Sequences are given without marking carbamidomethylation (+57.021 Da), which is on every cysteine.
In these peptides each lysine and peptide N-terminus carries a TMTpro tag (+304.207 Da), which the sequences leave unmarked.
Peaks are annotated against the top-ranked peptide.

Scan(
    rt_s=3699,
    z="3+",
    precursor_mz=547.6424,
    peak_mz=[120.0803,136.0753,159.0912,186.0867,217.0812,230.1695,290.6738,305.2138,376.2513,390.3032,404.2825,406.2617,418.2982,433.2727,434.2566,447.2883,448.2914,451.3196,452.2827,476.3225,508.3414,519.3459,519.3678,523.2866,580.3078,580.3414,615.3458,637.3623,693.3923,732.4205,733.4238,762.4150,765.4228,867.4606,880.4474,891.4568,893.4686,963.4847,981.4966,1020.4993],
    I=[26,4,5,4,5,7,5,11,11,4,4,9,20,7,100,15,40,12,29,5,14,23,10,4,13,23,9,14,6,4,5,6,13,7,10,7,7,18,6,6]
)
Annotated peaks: 451.32 y1 | 508.34 y2 | 452.28 b1 | 615.35 b2 | 762.42 b3 | 891.46 b4 | 1020.50 b5 | 120.08 Imm-F | 136.08 Imm-Y | 305.21 whole tag
Putative IDs: {"FYFEELGK": "almost certain"}
Modified residues: only the fixed ones | Formula: C67[13C]14H119N11[15N]4O20 | Calculated monoisotopic mass: 1639.9107 Da | Precursor mass error: -3.2 ppm | Cleavages seen: 7 of 7 | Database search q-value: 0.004 | From protein: Polypeptide N-acetylgalactosaminyltransferase 2 (GALNT2, Q10471) | Species: Homo sapiens

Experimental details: Origin (species): Homo sapiens. The sample: strain: SK-N-BE(2)C; material: cells; medium: DMEM with 10% fetal bovine serum; mixed conditions: Regorafenib vs DMSO vehicle, DHODH shRNA knockdown vs LacZ control; fraction: fraction 7. Digestion: trypsin. Peptides were fragmented with HCD and the spectra were recorded on Orbitrap Fusion Lumos.